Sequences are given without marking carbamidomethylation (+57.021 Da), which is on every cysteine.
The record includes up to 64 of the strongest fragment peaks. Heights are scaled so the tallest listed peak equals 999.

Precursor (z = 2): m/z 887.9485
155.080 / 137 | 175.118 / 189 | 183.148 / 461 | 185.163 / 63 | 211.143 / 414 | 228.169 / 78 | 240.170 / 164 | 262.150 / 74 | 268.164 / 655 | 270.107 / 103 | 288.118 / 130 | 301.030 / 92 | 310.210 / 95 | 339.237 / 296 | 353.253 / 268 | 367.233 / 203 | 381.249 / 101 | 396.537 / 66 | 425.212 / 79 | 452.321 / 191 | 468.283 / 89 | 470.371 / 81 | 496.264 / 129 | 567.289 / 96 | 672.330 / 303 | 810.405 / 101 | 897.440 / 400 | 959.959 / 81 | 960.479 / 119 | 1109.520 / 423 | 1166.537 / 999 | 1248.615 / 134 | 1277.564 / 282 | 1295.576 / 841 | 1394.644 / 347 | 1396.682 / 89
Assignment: IGPLVEGPDSAATAAYSR
Assignment confidence: 0.99
Formula: C77H123N21O27; Precursor error: -4.1 ppm; Matched intensity: 77%; Source protein: Uncharacterized protein (NITMOv2_0005, A0A0K2G6I1); Position in protein: 161-178; Organism: Nitrospira moscoviensis; Order not shown by the fragments: I1-P3, P8-D9, A11-T13
Annotation:
155.080 / 137 GP internal | 175.118 / 189 y1 | 183.148 / 461 PL-CO internal | 185.163 / 63 ? | 211.143 / 414 PL internal | 228.169 / 78 ? | 240.170 / 164 a3 | 262.150 / 74 y2 | 268.164 / 655 b3 | 270.107 / 103 GPD internal | 288.118 / 130 ? | 301.030 / 92 ? | 310.210 / 95 PLV internal | 339.237 / 296 ? | 353.253 / 268 a4 | 367.233 / 203 GPLV internal | 381.249 / 101 b4 | 396.537 / 66 ? | 425.212 / 79 y3 | 452.321 / 191 ? | 468.283 / 89 ? | 470.371 / 81 ? | 496.264 / 129 ? | 567.289 / 96 y5 | 672.330 / 303 ? | 810.405 / 101 y8 | 897.440 / 400 y9 | 959.959 / 81 ? | 960.479 / 119 ? | 1109.520 / 423 y11 | 1166.537 / 999 y12 | 1248.615 / 134 ? | 1277.564 / 282 y13-H2O | 1295.576 / 841 y13 | 1394.644 / 347 y14 | 1396.682 / 89 ?

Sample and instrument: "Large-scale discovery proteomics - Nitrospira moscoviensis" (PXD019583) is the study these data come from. Sample organism: Nitrospira moscoviensis. Sample details: run type: fraction series; strain: M-1; genome: NZ_CP011801.1; material: cells; medium: NOB mineral salts medium with nitrite; setting: membrane bioreactor, steady state; extract: soluble protein fraction, high pH reversed-phase fractionated; fraction: high pH fraction 3. Proteins were proteolysed with trypsin. The mass spectrometer used for acquisition was Q Exactive.